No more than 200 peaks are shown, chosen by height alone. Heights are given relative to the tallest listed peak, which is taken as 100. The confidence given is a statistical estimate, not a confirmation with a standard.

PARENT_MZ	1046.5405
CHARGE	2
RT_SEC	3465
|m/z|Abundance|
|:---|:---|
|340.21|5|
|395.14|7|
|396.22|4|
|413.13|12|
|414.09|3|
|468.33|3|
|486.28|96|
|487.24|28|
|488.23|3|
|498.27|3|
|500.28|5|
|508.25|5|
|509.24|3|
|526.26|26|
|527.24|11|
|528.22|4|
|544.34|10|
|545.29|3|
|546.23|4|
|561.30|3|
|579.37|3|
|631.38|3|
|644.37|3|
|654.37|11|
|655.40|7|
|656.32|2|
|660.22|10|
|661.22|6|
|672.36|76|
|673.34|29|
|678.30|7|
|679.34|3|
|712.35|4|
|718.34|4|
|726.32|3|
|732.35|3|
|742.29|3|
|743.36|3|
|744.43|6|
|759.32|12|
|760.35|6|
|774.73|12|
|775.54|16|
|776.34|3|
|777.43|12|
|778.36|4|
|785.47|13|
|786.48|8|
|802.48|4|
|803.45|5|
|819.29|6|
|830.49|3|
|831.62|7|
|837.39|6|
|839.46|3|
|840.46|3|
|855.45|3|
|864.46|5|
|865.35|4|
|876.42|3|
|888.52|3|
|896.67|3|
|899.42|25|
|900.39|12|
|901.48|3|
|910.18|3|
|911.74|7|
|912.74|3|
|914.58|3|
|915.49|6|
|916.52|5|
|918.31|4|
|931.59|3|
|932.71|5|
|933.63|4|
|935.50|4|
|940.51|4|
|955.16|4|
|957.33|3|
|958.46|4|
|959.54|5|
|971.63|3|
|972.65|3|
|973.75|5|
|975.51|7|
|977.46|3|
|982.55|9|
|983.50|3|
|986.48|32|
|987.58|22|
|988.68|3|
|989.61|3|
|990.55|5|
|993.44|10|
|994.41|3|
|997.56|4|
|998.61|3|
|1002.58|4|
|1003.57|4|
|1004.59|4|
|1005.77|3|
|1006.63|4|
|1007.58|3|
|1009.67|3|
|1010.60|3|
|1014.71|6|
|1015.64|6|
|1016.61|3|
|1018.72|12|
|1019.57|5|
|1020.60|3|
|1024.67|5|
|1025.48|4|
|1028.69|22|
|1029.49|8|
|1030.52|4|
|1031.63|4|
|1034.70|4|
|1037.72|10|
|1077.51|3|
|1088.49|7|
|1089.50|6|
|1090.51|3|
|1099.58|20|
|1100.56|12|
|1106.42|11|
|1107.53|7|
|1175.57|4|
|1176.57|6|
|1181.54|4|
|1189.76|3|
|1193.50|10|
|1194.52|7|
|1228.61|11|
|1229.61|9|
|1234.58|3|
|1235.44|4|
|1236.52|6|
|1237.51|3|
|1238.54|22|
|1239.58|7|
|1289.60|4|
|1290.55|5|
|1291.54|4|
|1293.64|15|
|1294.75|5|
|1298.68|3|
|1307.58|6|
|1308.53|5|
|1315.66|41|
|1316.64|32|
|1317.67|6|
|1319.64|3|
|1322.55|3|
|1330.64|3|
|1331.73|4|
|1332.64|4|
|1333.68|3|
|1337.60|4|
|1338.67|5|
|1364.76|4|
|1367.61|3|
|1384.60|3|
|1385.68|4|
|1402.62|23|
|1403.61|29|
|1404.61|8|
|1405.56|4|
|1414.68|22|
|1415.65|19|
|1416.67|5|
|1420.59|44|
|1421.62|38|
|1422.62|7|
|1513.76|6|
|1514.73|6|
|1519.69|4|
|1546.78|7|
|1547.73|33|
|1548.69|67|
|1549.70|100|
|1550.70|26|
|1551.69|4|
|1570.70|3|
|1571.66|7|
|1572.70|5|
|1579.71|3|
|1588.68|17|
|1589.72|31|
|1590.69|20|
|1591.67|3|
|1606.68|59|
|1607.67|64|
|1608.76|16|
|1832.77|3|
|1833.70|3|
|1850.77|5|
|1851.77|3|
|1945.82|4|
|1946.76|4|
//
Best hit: EFSSQVVSELSNIWPELK (90%)
Modifications: none | Chemical formula: C95H146N22O31 | Calculated mass: 2091.0524 Da | Mass error: +6.7 ppm | Intensity explained: 52% | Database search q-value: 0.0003 | Order taken from the database: E1-Q5, P15-E16, L17-K18
Fragment matches: 486.28 y4 | 672.36 y5 | 1607.67 b14 M+1 | 1606.68 b14 | 1420.59 b13 | 1315.66 y11 | 1421.62 b13 M+1 | 1316.64 y11 M+1 | 986.48 y8 | 1589.72 b14-17 | 673.34 y5 M+1 | 1403.61 b13-17 | 487.24 y4 M+1 | 899.42 y7 | 1402.62 b13-18 | 987.58 y8 M+1 | 1414.68 y12 | 1099.58 y9 | 1590.69 b14-17 M+1 | 1415.65 y12 M+1 | 1588.68 b14-18 | 785.47 y6 | 777.43 b7 | 900.39 y7 M+1 | 1100.56 y9 M+1 | 759.32 b7-18 | 1106.42 b10 | 1228.61 y10 | 654.37 y5-18 | 993.44 b9 | 1037.72 precursor-18^2 | 660.22 b6-18 | 1193.50 b11 | 1229.61 y10 M+1 | 1404.61 b13-17 M+1 | 786.48 y6 M+1 | 1107.53 b10 M+1 | 1088.49 b10-18 | 1194.52 b11 M+1 | 678.30 b6 | 1307.58 b12 | 1514.73 y13 M+1 | 1176.57 b11-17 | 1513.76 y13 | 1290.55 b12-17 | 864.46 b8 | 1308.53 b12 M+1 | 1289.60 b12-18 | 778.36 b7 M+1 | 1175.57 b11-18 | 1291.54 b12-17 M+1 | 994.41 b9 M+1 | 679.34 b6 M+1 | 1833.70 b16 M+1 | 1832.77 b16

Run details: The sample: run type: standard; material: synthetic tryptic peptide pool. Run on Orbitrap Fusion ETD, fragmented with CID. The fragment scans are low resolution (about ±0.5 m/z). The sample consists of synthetic peptides.